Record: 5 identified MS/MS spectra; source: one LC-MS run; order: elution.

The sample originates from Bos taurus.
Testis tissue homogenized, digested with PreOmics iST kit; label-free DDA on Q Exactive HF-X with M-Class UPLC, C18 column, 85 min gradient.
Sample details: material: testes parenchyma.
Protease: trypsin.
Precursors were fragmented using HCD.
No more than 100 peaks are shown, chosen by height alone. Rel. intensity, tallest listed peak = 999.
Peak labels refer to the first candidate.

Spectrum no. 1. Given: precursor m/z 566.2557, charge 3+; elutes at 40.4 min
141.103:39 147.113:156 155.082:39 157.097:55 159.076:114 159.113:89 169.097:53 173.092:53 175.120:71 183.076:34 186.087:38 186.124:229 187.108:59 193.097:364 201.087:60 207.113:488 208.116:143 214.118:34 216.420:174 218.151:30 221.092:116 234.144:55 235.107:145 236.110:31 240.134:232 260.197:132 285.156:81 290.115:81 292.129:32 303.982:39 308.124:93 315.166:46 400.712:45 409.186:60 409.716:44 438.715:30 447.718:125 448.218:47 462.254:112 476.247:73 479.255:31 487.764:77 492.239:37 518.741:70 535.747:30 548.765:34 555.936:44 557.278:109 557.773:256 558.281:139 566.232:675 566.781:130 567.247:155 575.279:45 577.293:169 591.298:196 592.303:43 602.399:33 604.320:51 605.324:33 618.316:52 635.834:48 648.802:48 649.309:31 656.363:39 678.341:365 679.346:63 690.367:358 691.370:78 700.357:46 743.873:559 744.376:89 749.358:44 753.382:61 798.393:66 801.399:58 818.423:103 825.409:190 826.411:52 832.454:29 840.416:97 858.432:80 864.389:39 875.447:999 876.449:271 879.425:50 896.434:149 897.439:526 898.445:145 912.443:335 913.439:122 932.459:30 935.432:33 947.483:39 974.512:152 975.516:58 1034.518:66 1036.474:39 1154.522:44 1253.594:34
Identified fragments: 147.113 y1, 173.092 a2, 183.076 b2-H2O, 201.087 b2, 518.741 y9^2, 575.279 y10^2, 618.316 y5, 648.802 y11^2, 649.309 y11^2 13C, 749.358 y6, 864.389 y7, 935.432 y8, 1036.474 y9
Best candidate: EAAEM[+15.9949]LTADMDAERK
Assignment confidence: fairly high, 90%
PTMs: oxidation on M5
Calculated mass: 1695.7444 Da
Error: +0.5 ppm
Organism: Bos taurus
Order not fixed by the main ion series: E1-A2, A3-E4, D11-R14
Likely co-fragmented peptide: ASVGQVESDLK (2+, m/z 566.80): 159.076 b2, 260.197 y2, 315.166 b4, 462.254 y4, 591.298 y5, 690.367 y6, 818.423 y7, 875.447 y8, 974.512 y9

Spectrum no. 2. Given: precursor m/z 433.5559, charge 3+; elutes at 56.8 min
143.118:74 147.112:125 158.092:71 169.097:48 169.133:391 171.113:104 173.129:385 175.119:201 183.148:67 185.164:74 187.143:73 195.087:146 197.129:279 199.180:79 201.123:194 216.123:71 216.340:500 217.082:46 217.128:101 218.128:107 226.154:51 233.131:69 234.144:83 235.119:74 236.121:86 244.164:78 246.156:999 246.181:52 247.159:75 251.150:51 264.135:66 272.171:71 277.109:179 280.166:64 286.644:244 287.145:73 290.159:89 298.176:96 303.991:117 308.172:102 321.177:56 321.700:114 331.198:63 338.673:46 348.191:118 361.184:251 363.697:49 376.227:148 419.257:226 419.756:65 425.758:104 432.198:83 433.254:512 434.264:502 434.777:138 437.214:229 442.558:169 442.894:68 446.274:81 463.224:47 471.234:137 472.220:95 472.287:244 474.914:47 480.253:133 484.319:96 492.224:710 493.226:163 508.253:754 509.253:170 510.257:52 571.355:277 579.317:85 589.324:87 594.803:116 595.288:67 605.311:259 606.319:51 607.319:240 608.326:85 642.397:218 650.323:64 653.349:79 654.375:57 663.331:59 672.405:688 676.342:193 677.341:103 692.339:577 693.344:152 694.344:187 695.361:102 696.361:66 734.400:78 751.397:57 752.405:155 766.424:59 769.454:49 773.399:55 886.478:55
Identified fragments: 158.092 y1-NH3, 175.119 y1, 195.087 b2, 246.156 y2, 247.159 y2 13C, 290.159 b3-H2O, 308.172 b3, 338.673 b7-H2O^2, 361.184 y3, 437.214 b4, 480.253 a5, 492.224 y4, 493.226 y4 13C, 508.253 b5, 509.253 b5 13C, 510.257 b5 13C2, 605.311 y5, 606.319 y5 13C, 607.319 b6, 608.326 b6 13C, 676.342 b7-H2O, 677.341 b7-H2O 13C, 692.339 y6, 693.344 y6 13C, 694.344 b7, 773.399 y7-H2O
Best candidate: HGLEAVSIMDAR
Assignment confidence: high, 99%
PTMs: none
Calculated mass: 1297.6449 Da
Error: +0.8 ppm
Organism: Bos taurus
Order not fixed by the main ion series: H1-G2

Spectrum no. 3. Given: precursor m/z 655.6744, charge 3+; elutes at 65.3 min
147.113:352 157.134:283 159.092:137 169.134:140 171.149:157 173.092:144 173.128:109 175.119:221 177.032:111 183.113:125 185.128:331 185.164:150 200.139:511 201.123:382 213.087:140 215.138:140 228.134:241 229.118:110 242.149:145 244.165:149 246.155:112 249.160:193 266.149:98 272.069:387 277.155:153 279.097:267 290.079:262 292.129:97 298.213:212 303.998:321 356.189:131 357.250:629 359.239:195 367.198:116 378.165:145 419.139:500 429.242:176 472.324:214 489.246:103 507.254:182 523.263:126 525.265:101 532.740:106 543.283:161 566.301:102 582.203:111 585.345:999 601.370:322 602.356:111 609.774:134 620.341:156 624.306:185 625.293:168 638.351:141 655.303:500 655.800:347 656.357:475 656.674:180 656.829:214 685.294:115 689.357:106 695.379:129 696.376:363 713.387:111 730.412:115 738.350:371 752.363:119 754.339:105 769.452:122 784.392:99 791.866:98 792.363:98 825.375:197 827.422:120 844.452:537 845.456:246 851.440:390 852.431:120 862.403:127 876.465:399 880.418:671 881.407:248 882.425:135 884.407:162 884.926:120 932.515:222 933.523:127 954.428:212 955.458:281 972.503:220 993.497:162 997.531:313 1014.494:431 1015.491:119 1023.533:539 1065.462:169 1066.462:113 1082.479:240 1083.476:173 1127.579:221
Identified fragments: 175.119 y1, 201.123 a2, 229.118 b2, 246.155 y2, 356.189 LQN internal, 359.239 y3, 472.324 y4, 566.301 b5, 601.370 y5, 713.387 y6-NH3, 730.412 y6, 738.350 b13-H2O^2, 752.363 b7, 827.422 y7-NH3, 844.452 y7, 845.456 y7 13C, 851.440 b15-H2O^2, 862.403 b8-H2O, 880.418 b8, 972.503 y8, 993.497 b9
Best candidate: DLVHTEGQLQNEEILAR
Assignment confidence: high, 99%
PTMs: none
Calculated mass: 1963.9963 Da
Error: +2.6 ppm
Organism: Bos taurus
Order not fixed by the main ion series: D1-L2, V3-T5, E6-G7
Likely co-fragmented peptide: AILYLNTGYQR (2+, m/z 656.36): 185.128 b2, 298.213 b3, 523.263 y4, 624.306 y5, 1014.494 y8, 1127.579 y9

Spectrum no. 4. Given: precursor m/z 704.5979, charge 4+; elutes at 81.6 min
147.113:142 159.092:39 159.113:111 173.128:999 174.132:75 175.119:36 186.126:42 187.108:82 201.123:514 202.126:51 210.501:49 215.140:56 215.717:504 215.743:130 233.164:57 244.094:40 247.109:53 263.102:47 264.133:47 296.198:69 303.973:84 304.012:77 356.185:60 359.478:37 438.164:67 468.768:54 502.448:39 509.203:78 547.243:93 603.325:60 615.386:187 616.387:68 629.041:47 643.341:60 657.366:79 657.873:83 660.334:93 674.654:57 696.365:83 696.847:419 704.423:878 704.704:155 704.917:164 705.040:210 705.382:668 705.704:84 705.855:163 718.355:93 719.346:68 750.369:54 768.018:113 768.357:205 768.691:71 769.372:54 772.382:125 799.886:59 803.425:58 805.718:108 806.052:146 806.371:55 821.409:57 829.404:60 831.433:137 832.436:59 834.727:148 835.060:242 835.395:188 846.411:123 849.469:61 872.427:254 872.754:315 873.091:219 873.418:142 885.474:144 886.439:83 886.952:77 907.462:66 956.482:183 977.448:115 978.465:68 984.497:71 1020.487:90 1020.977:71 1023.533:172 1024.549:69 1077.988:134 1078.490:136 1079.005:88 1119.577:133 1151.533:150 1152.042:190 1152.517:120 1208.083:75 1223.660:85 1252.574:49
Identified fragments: 147.113 y1, 173.128 a2, 174.132 a2 13C, 201.123 b2, 202.126 b2 13C, 296.198 b3-H2O, 468.768 y8^2, 615.386 y5, 616.387 y5 13C, 696.847 y12-NH3^2, 768.018 y19^3, 768.357 y19^3 13C, 768.691 y19^3 13C2, 805.718 y20^3, 806.052 y20^3 13C, 834.727 y21^3, 835.060 y21^3 13C, 835.395 y21^3 13C2, 872.427 y22^3, 872.754 y22^3 13C, 873.091 y22^3 13C2, 873.418 y22^3 13C3, 1020.487 y17^2, 1077.988 y18^2, 1078.490 y18^2 13C, 1151.533 y19^2, 1152.042 y19^2 13C, 1208.083 y20^2
Best candidate: TVLSLFDEEEDKTEDQSSFQALRK
Assignment confidence: fairly high, 90%
PTMs: none
Calculated mass: 2814.3559 Da
Error: +2.3 ppm
Organism: Bos taurus
Order not fixed by the main ion series: T1-V2, E8-Q16, S17-F19, Q20-R23

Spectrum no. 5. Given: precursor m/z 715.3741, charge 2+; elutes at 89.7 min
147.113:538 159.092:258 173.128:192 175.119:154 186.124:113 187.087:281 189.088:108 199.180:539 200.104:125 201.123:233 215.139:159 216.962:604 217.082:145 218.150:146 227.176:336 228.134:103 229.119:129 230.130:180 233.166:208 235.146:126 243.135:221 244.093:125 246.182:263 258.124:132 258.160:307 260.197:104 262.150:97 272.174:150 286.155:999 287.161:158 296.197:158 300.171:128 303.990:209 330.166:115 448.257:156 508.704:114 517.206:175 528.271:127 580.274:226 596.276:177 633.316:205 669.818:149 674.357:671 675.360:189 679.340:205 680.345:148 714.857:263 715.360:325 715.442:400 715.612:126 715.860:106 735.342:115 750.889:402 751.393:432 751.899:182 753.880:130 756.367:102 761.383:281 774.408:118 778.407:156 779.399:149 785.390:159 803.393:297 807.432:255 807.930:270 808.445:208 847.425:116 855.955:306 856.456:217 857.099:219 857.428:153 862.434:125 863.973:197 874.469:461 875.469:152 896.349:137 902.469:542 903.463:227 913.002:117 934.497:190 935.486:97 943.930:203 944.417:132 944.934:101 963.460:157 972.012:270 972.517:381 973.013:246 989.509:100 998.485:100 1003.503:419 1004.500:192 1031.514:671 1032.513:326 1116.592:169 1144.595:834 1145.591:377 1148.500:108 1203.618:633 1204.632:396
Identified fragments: 147.113 y1, 159.092 W immonium, 258.160 a2, 260.197 y2, 286.155 b2, 287.161 b2 13C, 448.257 y4, 674.357 y6, 675.360 y6 13C, 785.390 y7-H2O, 803.393 y7, 902.469 y8, 1031.514 y9, 1032.513 y9 13C, 1144.595 y10, 1145.591 y10 13C
Best candidate: VWLEVEPEGMLK
Assignment confidence: high, 99%
PTMs: none
Calculated mass: 1428.7323 Da
Error: +0.9 ppm
Organism: Bos taurus
Order not fixed by the main ion series: V1-W2, P7-E8, G9-M10
Likely co-fragmented peptide: LLSLELQEELSR (2+, m/z 715.40): 175.119 y1, 227.176 b2, 262.150 y2, 761.383 y6, 874.469 y7, 1003.503 y8, 1116.592 y9, 1203.618 y10